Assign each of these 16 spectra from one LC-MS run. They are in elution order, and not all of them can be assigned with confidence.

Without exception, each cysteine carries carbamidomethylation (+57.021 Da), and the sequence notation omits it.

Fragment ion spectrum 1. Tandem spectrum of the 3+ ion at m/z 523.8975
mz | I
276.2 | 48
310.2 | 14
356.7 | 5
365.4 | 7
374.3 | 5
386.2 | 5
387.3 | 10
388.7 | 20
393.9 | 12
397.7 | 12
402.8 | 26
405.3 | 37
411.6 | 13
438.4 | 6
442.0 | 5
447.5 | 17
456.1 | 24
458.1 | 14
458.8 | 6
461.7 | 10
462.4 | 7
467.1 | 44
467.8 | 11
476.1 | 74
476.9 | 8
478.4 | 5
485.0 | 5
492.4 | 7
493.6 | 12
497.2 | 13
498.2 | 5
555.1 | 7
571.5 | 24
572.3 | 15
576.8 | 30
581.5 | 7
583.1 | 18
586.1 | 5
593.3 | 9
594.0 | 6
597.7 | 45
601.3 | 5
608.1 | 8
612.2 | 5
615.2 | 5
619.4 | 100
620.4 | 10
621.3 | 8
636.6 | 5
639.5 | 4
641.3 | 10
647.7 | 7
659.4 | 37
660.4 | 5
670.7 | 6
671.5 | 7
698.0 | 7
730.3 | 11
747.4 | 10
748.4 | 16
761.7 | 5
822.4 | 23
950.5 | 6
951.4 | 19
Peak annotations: 276.2 y2, 310.2 y5^2+, 386.2 b3, 387.3 y3-18, 402.8 b7-18^2+, 405.3 y3, 476.1 b8^2+, 601.3 y5-18, 619.4 y5, 620.4 y5 13C, 641.3 b6-18 or y11-18^2+, 659.4 b6, 660.4 b6 13C, 730.3 y6-18, 748.4 y6, 822.4 b7, 951.4 b8
What it could be:
* NRDEGSYQ(+0.98)VDETR (very high, 99%)
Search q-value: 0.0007
Neutral mass: 1568.671 Da

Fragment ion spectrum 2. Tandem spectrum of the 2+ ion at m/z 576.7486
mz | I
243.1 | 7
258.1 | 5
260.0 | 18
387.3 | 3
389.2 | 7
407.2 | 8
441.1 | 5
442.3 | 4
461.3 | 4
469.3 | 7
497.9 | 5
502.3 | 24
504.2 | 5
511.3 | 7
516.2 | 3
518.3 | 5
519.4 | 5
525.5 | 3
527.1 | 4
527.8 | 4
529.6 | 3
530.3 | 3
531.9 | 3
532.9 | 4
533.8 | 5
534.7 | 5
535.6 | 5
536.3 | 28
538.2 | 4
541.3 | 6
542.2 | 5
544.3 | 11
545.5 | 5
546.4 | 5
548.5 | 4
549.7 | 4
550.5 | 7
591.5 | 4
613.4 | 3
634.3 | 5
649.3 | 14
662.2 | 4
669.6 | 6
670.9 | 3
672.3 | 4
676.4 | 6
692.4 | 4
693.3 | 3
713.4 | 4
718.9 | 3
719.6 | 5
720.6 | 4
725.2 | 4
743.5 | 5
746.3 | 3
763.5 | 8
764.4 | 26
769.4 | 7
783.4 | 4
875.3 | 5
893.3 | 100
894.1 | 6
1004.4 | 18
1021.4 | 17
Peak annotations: 243.1 b2-17, 258.1 y2-18, 260.0 b2, 407.2 y3, 502.3 y8-18^2+, 504.2 b4, 518.3 y4-18, 536.3 y4, 649.3 y5, 764.4 y6, 875.3 y7-18, 893.3 y7, 1004.4 y8-17, 1021.4 y8
What it could be:
* MQEDIEMT(+27.99)K (high, 90%)
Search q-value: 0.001
Neutral mass: 1151.483 Da

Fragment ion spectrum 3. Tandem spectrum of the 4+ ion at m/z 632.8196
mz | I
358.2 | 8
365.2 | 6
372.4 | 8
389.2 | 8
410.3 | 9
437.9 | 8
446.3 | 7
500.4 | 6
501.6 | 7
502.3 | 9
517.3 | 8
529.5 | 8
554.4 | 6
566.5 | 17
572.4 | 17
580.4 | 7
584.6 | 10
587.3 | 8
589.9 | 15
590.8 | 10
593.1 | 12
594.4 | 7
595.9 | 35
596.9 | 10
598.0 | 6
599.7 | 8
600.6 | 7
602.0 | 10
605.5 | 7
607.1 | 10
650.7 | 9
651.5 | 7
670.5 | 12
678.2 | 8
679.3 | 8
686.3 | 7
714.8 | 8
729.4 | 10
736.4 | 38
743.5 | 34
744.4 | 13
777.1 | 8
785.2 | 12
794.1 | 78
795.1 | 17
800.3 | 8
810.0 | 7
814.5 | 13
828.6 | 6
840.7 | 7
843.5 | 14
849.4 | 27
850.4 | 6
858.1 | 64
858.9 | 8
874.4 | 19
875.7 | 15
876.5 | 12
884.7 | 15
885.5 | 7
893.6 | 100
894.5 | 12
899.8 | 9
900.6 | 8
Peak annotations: 389.2 b3, 517.3 b4, 595.9 y16^3+, 607.1 y5, 650.7 b11^2+, 678.2 y6, 736.4 y13^2+, 743.5 b6, 744.4 b6 13C, 794.1 y14^2+, 814.5 b7, 858.1 y15^2+, 874.4 y8, 893.6 y16^2+
What it could be:
* KPYQLIAQDNEPEKPVADS(+27.99)ETK (low, 50%)
* KPYQLIAQDNEPEKPVADSET(+27.99)K (very low, 35%)
* something else (very low, 15%)
These differ only in where the modification sits.
Neutral mass: 2527.249 Da

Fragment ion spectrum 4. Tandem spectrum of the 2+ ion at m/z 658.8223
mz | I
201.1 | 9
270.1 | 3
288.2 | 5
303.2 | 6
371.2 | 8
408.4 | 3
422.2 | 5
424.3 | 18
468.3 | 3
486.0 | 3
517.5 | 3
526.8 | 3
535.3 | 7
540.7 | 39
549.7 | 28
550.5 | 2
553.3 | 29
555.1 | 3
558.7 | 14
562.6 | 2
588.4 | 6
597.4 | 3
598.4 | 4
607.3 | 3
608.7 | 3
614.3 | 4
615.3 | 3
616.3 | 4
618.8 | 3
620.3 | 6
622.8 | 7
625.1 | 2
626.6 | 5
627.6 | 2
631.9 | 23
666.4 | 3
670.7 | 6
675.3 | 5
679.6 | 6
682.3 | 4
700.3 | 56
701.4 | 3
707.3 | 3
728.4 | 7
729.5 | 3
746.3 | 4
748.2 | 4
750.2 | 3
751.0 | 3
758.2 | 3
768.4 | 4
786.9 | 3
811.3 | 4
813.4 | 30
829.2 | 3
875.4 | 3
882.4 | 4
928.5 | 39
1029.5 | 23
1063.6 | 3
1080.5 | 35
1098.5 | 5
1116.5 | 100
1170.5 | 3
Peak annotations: 201.1 b2, 270.1 b3-18, 288.2 b3, 371.2 b4-18, 424.3 y4, 535.3 y5-18, 549.7 y10-18^2+, 553.3 y5, 558.7 y10^2+, 682.3 y6-18, 700.3 y6, 701.4 y6 13C, 813.4 y7, 875.4 b8-18, 928.5 y8, 1029.5 y9, 1098.5 y10-18, 1116.5 y10, 1170.5 b11
What it could be:
* SLSTS(+27.99)IFEGGYK (high, 90%)
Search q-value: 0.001
Neutral mass: 1315.630 Da

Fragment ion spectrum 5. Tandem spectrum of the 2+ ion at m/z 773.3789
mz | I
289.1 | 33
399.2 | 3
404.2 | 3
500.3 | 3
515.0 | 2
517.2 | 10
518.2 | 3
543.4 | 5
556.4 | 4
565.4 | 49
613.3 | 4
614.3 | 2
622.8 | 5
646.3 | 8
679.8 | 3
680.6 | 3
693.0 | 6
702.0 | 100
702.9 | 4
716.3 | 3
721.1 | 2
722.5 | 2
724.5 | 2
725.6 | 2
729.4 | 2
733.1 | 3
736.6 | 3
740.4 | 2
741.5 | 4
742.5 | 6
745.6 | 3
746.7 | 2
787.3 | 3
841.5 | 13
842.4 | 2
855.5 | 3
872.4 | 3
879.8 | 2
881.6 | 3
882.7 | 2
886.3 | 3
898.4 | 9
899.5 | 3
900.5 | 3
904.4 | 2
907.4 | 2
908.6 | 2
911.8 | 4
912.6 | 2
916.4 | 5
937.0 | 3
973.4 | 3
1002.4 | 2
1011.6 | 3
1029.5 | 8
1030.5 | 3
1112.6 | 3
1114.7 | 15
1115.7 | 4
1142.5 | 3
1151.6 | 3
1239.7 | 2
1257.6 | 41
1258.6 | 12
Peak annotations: 289.1 y3, 399.2 b4-18, 404.2 y4, 517.2 y5, 518.2 b5, 565.4 y10^2+, 613.3 b6-18, 614.3 b6-18 13C, 622.8 y11^2+, 646.3 y6, 702.0 y13^2+, 741.5 y7-18, 787.3 b7, 872.4 a8, 898.4 y8-17, 899.5 y8-17 13C, 900.5 b8, 1029.5 b9, 1030.5 b9 13C, 1112.6 y10-17, 1114.7 a10, 1257.6 b11, 1258.6 b11 13C
What it could be:
* (+27.99)-DSADTLRLELDGGR (high, 85%)
* something else (very low, 15%)
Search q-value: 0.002
Neutral mass: 1544.743 Da

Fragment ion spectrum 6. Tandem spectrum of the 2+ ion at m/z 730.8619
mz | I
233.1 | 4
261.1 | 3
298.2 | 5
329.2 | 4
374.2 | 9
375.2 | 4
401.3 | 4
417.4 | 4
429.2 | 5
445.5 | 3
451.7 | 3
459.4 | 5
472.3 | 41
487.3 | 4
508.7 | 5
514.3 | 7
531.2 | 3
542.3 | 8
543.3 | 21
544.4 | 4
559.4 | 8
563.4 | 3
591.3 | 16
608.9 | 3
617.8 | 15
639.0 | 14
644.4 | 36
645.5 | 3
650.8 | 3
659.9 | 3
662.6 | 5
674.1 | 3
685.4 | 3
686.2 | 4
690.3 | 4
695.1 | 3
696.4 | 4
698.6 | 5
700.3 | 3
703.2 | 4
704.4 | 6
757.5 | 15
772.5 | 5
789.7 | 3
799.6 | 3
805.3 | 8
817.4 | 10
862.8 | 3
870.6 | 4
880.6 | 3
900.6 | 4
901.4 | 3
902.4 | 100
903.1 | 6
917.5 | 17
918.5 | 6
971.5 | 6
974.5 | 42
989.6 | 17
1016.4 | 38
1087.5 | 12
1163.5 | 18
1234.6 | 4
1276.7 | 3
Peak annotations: 298.2 b3, 417.4 a4, 451.7 y7^2+, 542.3 b5-17, 559.4 b5, 591.3 y4, 639.0 y10^2+, 690.3 y5, 805.3 y6, 870.6 b8, 902.4 y7, 1016.4 y8, 1163.5 y9, 1276.7 y10
What it could be:
* LALFNPDVS(+27.99)WDR (high, 85%)
* something else (very low, 15%)
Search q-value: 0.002
Neutral mass: 1459.709 Da

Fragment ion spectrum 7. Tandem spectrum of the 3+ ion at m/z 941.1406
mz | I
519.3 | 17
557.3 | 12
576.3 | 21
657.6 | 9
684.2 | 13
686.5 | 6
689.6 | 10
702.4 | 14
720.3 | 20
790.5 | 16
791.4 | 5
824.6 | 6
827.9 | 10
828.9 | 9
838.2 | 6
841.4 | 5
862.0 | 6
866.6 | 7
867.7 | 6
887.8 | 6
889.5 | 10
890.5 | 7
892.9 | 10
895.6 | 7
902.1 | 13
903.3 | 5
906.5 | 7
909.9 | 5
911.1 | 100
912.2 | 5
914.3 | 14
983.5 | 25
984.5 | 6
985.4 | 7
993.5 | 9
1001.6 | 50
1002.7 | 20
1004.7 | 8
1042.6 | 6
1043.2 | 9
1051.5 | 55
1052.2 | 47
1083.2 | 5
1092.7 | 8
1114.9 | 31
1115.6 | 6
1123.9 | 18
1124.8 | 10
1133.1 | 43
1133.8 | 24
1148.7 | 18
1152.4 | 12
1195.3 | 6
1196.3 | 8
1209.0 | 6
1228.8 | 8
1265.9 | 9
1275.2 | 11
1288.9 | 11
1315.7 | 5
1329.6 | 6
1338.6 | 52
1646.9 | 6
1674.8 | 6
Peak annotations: 519.3 y4, 557.3 b6, 576.3 y5, 689.6 y6, 702.4 b7-18, 720.3 b7, 790.5 y7, 791.4 y7 13C, 889.5 y8, 890.5 y8 13C, 902.1 y18-18^2+, 911.1 y18^2+, 983.5 b10-18, 984.5 b10-18 13C, 1001.6 b10, 1002.7 b10 13C, 1004.7 y9, 1042.6 y21-18^2+, 1051.5 y21^2+, 1114.9 b23-18^2+, 1123.9 b23^2+ or y22-18^2+, 1133.1 y22^2+, 1148.7 y11, 1152.4 b24^2+, 1288.9 b26^2+, 1338.6 b27^2+
What it could be:
* TTAPSVYPLAPVCGGTTGSS(+27.99)VTLGCLVK (very low, 30%)
* TTAPSVYPLAPVCGGTTGS(+27.99)SVTLGCLVK (very low, 5%)
* something else (moderate, 65%)
These differ only in where the modification sits.
Neutral mass: 2820.400 Da

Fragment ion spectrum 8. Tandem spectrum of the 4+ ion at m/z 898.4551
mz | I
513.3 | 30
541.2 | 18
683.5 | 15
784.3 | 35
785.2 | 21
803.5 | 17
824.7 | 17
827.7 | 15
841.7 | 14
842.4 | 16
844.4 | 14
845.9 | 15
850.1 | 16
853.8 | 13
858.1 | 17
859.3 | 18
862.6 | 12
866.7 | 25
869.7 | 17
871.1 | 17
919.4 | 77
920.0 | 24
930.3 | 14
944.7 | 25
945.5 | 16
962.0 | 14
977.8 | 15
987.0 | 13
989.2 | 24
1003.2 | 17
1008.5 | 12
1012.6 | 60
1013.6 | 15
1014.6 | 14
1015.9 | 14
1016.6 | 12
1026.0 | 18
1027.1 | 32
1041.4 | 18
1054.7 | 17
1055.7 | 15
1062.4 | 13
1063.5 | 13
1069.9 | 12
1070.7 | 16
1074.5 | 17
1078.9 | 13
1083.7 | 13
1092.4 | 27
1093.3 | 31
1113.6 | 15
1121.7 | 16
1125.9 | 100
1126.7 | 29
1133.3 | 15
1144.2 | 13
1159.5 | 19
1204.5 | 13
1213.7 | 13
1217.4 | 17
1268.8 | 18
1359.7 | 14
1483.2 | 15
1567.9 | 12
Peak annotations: 513.3 y5, 683.5 y7, 827.7 y16^2+, 871.1 y17^2+, 919.4 y18^2+, 1012.6 y19^2+, 1027.1 b19^2+, 1083.7 b20^2+, 1133.3 y21^2+, 1213.7 b12, 1483.2 b28^2+ or y27^2+, 1567.9 b15
What it could be:
* TAGAQVVLTDQELQLWPSDLDKPSAS(+27.99)EGLPPGSR (very low, 15%)
* TAGAQVVLTDQELQLWPSDLDKPS(+27.99)ASEGLPPGSR (very low, 15%)
* something else (moderate, 70%)
These differ only in where the modification sits.
Neutral mass: 3589.791 Da

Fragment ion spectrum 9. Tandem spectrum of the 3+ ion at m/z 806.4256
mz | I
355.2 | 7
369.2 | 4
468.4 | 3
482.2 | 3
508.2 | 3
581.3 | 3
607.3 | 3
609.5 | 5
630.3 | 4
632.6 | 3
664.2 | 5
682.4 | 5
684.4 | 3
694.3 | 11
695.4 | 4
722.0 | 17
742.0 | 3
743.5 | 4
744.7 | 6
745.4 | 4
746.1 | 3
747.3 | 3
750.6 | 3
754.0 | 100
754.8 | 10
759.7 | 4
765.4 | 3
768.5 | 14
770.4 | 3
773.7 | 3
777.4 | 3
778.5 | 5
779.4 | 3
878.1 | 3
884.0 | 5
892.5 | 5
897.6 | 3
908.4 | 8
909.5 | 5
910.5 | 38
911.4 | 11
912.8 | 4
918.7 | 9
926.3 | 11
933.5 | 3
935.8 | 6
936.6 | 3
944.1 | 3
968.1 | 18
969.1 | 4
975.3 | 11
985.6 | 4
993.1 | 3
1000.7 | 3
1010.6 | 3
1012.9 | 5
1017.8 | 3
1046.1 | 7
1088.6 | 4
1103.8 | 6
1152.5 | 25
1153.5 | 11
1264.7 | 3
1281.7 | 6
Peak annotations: 482.2 b5, 508.2 y3, 581.3 b6, 607.3 y4, 682.4 b7, 694.3 y5, 695.4 y5 13C, 754.0 y12^2+, 768.5 y20^3+, 777.4 b8-18, 892.5 b9-18, 908.4 y7, 910.5 b9, 911.4 b9 13C, 918.7 y15^2+, 968.1 y16^2+, 1046.1 y18^2+, 1152.5 y9, 1153.5 y9 13C, 1264.7 b12, 1281.7 y10
What it could be:
* IPDGVVTLDPKEPFTISVWM(+15.99)R via the M+1 peak (high, 95%)
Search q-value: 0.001
Neutral mass: 2416.255 Da (M+1 peak)

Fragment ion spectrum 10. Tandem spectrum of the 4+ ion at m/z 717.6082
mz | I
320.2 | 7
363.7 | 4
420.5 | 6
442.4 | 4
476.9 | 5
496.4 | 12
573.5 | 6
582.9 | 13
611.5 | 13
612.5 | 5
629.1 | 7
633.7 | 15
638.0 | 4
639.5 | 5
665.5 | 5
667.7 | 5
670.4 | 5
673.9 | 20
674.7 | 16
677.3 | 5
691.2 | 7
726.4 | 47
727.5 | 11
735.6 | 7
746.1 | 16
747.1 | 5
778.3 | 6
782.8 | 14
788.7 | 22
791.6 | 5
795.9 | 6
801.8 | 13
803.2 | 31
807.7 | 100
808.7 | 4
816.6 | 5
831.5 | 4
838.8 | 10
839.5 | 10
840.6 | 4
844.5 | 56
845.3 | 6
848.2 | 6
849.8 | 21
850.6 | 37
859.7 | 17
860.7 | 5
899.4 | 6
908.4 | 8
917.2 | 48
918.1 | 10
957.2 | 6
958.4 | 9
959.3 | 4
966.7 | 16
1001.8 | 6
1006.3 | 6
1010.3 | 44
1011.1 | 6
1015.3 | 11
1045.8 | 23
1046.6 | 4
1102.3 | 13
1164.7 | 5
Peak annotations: 320.2 b3, 363.7 y6^2+, 476.9 y8^2+, 496.4 y4, 582.9 y10^2+, 611.5 y5, 612.5 y5 13C, 673.9 y18^3+, 726.4 y6, 727.5 y6 13C, 746.1 y13^2+, 788.7 y21^3+, 795.9 b15^2+, 803.2 y14^2+, 807.7 y22^3+, 831.5 b8-18, 839.5 y7, 840.6 y7 13C, 850.6 y23^3+ or y15-18^2+, 859.7 y15^2+, 917.2 y16^2+, 966.7 y17^2+, 1010.3 y18^2+, 1015.3 b19^2+, 1045.8 y19^2+, 1102.3 y20^2+, 1164.7 y10
What it could be:
* DGFQGCLASVDLNGRLPDLIN(+0.98)DALHR (high, 95%)
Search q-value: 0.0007
Neutral mass: 2866.404 Da

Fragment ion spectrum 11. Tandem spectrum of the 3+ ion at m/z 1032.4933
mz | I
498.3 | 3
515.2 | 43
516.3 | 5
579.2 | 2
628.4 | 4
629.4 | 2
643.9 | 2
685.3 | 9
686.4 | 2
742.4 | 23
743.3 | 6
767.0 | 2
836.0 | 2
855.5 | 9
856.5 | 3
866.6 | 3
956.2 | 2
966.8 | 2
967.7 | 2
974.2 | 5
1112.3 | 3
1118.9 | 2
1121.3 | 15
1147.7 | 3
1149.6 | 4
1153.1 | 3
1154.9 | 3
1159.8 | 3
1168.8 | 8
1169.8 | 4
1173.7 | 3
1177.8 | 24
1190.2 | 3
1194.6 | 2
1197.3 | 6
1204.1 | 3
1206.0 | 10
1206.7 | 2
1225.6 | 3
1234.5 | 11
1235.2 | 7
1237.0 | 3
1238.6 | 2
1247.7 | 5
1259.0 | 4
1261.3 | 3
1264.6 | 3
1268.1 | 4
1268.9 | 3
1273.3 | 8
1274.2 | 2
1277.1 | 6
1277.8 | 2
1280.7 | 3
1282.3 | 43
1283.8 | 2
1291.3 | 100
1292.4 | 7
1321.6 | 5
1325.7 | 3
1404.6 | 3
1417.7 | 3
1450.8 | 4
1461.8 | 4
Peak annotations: 515.2 y4, 516.3 y4 13C, 628.4 y5, 629.4 y5 13C, 685.3 y6, 686.4 y6 13C, 742.4 y7, 743.3 y7 13C, 767.0 b14^2+, 855.5 y8, 856.5 y8 13C, 1121.3 b20^2+, 1149.6 y10, 1168.8 b21-18^2+, 1177.8 b21^2+, 1206.0 b22^2+, 1234.5 b23^2+, 1264.6 y11, 1282.3 b24-18^2+, 1283.8 y24^2+, 1291.3 b24^2+, 1321.6 y12, 1417.7 b13, 1450.8 y13
What it could be:
* (+27.99)-RTPFTASGESEILDLEGDMYLGGLPENR (very low, 35%)
* RT(+27.99)PFTASGESEILDLEGDMYLGGLPENR (very low, 15%)
* RTPFTASGES(+27.99)EILDLEGDMYLGGLPENR (very low, 10%)
* RTPFT(+27.99)ASGESEILDLEGDMYLGGLPENR (very low, 10%)
* something else (very low, 30%)
These differ only in where the modification sits.
Neutral mass: 3094.458 Da

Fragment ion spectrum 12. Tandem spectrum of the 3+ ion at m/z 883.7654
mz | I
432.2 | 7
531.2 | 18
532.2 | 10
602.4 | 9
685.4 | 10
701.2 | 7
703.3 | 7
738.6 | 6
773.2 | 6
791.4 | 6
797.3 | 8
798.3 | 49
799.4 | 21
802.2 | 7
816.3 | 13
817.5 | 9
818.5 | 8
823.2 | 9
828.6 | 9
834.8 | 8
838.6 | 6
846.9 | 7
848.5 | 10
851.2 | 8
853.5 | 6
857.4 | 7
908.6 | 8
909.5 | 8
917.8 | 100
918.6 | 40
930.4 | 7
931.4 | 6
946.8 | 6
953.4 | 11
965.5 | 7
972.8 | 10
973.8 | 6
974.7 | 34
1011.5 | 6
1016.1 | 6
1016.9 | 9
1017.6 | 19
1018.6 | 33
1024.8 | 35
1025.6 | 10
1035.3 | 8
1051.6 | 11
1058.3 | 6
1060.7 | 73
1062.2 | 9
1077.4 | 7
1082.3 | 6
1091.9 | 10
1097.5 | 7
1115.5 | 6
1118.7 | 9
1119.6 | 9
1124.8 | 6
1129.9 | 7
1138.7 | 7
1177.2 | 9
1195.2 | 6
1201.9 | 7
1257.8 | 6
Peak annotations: 432.2 b3, 531.2 b4, 602.4 b5, 685.4 b6-18, 703.3 b6, 791.4 y7, 798.3 b7-18, 816.3 b7, 917.8 y16^2+, 1011.5 b9-17, 1017.6 y9, 1024.8 y18^2+, 1118.7 y10
What it could be:
* (+27.99)-CENVATLDPINFETPEAYISLPK (low, 40%)
* something else (low, 60%)
Neutral mass: 2648.274 Da

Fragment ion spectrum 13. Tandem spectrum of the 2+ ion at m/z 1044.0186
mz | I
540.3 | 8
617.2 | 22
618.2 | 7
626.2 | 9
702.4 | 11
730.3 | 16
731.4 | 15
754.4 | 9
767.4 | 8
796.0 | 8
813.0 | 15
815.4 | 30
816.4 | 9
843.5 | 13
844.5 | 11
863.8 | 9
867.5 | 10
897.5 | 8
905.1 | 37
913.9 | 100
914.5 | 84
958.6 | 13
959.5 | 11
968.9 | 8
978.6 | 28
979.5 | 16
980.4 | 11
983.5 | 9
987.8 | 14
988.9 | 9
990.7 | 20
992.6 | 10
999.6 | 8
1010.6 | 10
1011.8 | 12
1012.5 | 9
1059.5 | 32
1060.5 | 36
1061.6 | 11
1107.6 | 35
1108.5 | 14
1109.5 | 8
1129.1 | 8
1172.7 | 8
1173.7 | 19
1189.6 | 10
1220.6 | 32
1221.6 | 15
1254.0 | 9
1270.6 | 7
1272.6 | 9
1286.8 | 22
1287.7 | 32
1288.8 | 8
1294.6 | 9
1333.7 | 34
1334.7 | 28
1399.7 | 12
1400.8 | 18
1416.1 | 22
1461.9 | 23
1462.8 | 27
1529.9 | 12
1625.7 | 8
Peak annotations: 626.2 y5, 702.4 b6, 754.4 y6, 813.0 b13^2+, 815.4 b7, 816.4 b7 13C, 867.5 y7, 978.6 b8, 979.5 b8 13C, 1107.6 b9, 1108.5 b9 13C, 1220.6 b10, 1221.6 b10 13C, 1272.6 y10, 1333.7 b11, 1334.7 b11 13C, 1461.9 b12
What it could be:
* YRDGPLLYELLQYES(+27.99)SL (low, 45%)
* YRDGPLLYELLQYESS(+27.99)L (low, 45%)
These differ only in where the modification sits.
Neutral mass: 2086.023 Da

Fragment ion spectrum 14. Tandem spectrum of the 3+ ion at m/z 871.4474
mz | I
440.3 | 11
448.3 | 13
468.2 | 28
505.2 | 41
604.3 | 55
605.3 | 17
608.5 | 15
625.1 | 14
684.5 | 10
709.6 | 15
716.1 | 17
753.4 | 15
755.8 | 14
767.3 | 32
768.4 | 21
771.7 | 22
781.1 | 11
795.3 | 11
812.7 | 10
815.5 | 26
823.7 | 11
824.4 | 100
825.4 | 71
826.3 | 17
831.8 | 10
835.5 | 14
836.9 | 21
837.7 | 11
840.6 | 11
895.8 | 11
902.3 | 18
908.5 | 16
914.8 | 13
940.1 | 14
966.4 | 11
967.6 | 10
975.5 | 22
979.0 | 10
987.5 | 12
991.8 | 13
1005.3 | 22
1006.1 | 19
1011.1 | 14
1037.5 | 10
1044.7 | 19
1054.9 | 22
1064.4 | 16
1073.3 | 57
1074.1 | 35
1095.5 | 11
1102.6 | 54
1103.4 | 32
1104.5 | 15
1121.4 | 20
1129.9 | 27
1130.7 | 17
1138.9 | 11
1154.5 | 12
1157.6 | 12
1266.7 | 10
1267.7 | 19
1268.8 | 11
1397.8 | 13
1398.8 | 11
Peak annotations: 440.3 a5, 448.3 y3, 468.2 b5, 505.2 y4, 604.3 y5, 605.3 y5 13C, 709.6 y12^2+, 755.8 b14^2+, 767.3 y6, 824.4 y7, 908.5 b9, 987.5 y8, 1005.3 b18^2+, 1073.3 y18^2+, 1074.1 b20-18^2+, 1102.6 y9, 1103.4 y9 13C, 1266.7 b12, 1397.8 b13, 1398.8 b13 13C
What it could be:
* AGLILPTELWTAMLN(+0.98)YGYVGCIR (very high, 98%)
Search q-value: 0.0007
Neutral mass: 2611.320 Da

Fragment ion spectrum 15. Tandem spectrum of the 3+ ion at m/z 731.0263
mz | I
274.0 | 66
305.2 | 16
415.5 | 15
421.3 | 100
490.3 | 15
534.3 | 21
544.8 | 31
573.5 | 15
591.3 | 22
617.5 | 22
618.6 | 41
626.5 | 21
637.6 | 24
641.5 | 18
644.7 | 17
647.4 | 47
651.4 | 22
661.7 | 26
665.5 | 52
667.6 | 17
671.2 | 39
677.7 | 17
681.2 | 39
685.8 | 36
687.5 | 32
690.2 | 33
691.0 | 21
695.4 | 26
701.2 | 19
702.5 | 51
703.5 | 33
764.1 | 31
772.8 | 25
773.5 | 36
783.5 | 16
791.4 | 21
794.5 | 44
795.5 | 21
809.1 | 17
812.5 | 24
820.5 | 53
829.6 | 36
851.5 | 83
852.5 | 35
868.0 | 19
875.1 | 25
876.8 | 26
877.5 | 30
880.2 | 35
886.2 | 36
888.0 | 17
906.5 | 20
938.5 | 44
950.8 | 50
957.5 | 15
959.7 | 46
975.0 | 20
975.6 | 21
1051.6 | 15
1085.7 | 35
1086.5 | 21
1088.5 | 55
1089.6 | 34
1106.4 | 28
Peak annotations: 274.0 y3, 421.3 y4, 534.3 y5, 544.8 b10-18^2+, 591.3 b5, 647.4 y6, 671.2 b12^2+, 764.1 b14-18^2+, 772.8 b14^2+, 791.4 b7, 794.5 y7, 795.5 y7 13C, 820.5 b15-18^2+, 829.6 b15^2+, 851.5 y8, 852.5 y8 13C, 886.2 b16^2+, 906.5 b8, 938.5 y9, 959.7 b17^2+, 1051.6 b19^2+, 1085.7 y10, 1086.5 y10 13C, 1106.4 b10
What it could be:
* IYQGT(+27.99)EADSIFSGFLIFPSA (low, 55%)
* (+27.99)-IYQGTEADSIFSGFLIFPSA (very low, 25%)
* something else (very low, 20%)
These differ only in where the modification sits.
Neutral mass: 2190.057 Da

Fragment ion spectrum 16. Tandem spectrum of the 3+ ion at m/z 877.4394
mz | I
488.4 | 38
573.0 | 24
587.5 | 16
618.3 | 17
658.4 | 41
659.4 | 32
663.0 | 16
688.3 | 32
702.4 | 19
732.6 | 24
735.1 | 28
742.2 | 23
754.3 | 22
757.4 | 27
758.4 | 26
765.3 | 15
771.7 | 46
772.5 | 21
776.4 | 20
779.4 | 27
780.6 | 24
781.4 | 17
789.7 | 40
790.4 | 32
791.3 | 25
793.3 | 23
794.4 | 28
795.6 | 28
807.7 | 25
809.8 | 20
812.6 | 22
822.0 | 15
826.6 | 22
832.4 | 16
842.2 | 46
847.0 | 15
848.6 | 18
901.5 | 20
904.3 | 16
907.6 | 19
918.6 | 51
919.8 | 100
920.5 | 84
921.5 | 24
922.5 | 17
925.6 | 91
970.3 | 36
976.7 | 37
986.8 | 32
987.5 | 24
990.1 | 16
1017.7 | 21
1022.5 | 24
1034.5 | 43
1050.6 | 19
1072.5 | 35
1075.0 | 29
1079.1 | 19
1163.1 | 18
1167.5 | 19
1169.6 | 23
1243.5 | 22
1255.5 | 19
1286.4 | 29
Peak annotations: 488.4 y4, 587.5 y5, 658.4 y6, 732.6 y14^2+, 771.7 y7, 789.7 y15^2+, 790.4 b16-18^2+, 793.3 b8, 918.6 y8, 919.8 y17^2+, 986.8 b19^2+, 1022.5 b20^2+, 1072.5 b21^2+, 1167.5 b11
What it could be:
* TTSADGFILFNSGDGNDFIAVELVK (high, 85%)
* something else (very low, 15%)
Neutral mass: 2629.296 Da

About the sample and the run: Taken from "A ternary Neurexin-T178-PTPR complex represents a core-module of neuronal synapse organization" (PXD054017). The study covers Mus musculus and Rattus norvegicus. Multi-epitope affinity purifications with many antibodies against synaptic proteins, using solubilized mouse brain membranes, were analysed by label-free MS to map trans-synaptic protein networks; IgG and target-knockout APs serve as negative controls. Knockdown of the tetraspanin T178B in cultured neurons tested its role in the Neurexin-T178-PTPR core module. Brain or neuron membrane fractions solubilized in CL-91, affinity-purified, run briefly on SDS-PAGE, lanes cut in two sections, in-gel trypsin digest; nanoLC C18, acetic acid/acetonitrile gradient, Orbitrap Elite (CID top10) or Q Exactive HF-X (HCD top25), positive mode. Proteolytic enzyme: trypsin. Fragment tolerance: 0.5 m/z.